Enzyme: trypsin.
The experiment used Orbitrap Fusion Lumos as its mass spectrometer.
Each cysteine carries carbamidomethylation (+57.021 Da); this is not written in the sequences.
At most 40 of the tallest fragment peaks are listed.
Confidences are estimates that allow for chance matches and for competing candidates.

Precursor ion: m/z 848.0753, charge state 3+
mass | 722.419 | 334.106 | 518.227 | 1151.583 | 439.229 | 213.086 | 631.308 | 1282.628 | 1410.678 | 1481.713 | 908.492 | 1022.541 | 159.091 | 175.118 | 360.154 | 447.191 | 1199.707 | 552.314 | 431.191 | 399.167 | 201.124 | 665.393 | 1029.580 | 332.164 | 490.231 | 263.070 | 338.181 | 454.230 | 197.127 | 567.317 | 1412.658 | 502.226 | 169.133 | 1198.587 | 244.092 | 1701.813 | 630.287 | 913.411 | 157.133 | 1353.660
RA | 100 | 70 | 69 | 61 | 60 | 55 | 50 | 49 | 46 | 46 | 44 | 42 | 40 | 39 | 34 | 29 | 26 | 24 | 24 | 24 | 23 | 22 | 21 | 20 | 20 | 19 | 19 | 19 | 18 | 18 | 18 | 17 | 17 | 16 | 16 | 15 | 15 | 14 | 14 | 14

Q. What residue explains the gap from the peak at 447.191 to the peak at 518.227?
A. Observed difference: 71.036. Matching residue: alanine (A). Residue mass: 71.037.

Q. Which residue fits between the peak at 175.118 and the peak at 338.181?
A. Gap 163.063: tyrosine (Y), residue mass 163.063.

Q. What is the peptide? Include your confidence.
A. ADM(+15.99)IAIPDFAAGAMENWGLITYR
Est. probability: 0.99

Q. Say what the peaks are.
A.
  159.09 Imm-W
  175.12 y1
  213.09 internal PD
  244.09 internal EN
  263.07 internal DM(+15.99)
  332.16 internal M(+15.99)IA
  334.11 b3
  338.18 y2
  360.15 internal PDF
  431.19 internal PDFA
  439.23 y3
  447.19 b4
  454.23 b5-CH4SO
  490.23 a5
  502.23 internal PDFAA
  518.23 b5
  552.31 y4
  631.31 b6
  665.39 y5
  722.42 y6
  908.49 y7
  1022.54 y8
  1151.58 y9
  1282.63 y10
  1353.66 y11
  1410.68 y12
  1481.71 y13

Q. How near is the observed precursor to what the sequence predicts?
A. +0.3 ppm, based on a calculated m/z of 848.0750.

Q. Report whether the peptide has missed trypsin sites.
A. No, none.